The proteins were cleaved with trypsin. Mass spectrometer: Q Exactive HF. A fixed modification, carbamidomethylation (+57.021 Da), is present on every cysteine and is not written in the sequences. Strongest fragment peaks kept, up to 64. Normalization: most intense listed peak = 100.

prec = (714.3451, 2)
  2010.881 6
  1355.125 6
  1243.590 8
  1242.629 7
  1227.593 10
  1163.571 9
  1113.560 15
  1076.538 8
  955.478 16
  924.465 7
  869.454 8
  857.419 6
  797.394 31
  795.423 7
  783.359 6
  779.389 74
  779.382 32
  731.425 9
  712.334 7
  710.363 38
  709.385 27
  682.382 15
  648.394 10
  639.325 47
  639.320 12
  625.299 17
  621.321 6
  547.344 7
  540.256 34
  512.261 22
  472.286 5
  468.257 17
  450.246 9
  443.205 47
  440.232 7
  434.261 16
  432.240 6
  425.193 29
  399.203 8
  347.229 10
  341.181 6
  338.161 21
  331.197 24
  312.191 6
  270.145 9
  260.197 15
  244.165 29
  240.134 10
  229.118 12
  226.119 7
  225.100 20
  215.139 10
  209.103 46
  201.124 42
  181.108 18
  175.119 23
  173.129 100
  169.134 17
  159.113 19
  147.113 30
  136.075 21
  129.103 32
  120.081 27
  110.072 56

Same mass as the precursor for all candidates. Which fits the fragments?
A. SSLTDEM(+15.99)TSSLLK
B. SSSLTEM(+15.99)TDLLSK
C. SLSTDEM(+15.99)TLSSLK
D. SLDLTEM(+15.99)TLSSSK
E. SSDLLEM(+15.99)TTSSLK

Choose C, SLSTDEM(+15.99)TLSSLK. Match counts for b and y ions: 6 for A, 2 for B, 9 for C, 3 for D and 4 for E.

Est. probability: 0.90
Fragment annotation: y1 (147.11), y2 (260.20), y3 (347.23), y4 (434.26), y5 (547.34), y6 (648.39), y7 (795.42), y8 (924.47), b2 (201.12), y1-H2O (129.10), y7-CH4SO (731.43), b3-H2O (270.15), a2 (173.13)